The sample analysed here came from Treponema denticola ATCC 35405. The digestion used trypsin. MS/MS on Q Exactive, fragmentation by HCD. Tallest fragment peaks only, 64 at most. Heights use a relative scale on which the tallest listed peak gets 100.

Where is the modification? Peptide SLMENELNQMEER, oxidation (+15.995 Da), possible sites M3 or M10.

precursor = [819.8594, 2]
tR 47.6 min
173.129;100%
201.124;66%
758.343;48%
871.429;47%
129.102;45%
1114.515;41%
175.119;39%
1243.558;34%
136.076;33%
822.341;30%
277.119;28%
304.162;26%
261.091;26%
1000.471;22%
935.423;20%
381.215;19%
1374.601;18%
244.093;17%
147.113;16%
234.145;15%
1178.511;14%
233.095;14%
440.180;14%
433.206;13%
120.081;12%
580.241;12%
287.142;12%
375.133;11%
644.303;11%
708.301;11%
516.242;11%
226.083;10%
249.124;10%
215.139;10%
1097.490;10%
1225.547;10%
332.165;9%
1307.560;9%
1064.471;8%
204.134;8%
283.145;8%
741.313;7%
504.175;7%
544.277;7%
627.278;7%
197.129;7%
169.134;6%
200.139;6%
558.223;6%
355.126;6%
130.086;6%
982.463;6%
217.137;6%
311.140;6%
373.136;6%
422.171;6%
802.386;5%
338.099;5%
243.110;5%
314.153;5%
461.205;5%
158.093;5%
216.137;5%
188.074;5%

ion(s): y6+ at 822.341, y7+ at 935.423 and y9+ at 1178.511 | fits: M10 | does not fit: M3. The site is M10, that is, SLMENELNQM[Oxidation]EER.

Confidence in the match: secure, 99%
Fragment ions: 158.093 is y1-NH3+; 173.129 is a2+; 175.119 is y1+; 201.124 is b2+; 304.162 is y2+; 314.153 is b3-H2O+; 332.165 is b3+; 355.126 is internal-ENE-H2O; 373.136 is internal-ENE; 375.133 is internal-MEN; 433.206 is y3+; 461.205 is b4+; 504.175 is internal-MENE; 516.242 is y4-CH4SO+; 558.223 is b5-NH3+; 580.241 is y4+; 644.303 is y5-CH4SO+; 708.301 is y5+; 758.343 is y6-CH4SO+; 822.341 is y6+; 871.429 is y7-CH4SO+; 935.423 is y7+; 1000.471 is y8-CH4SO+; 1064.471 is y8+; 1114.515 is y9-CH4SO+; 1178.511 is y9+; 1243.558 is y10-CH4SO+; 1307.560 is y10+; 1374.601 is y11-CH4SO+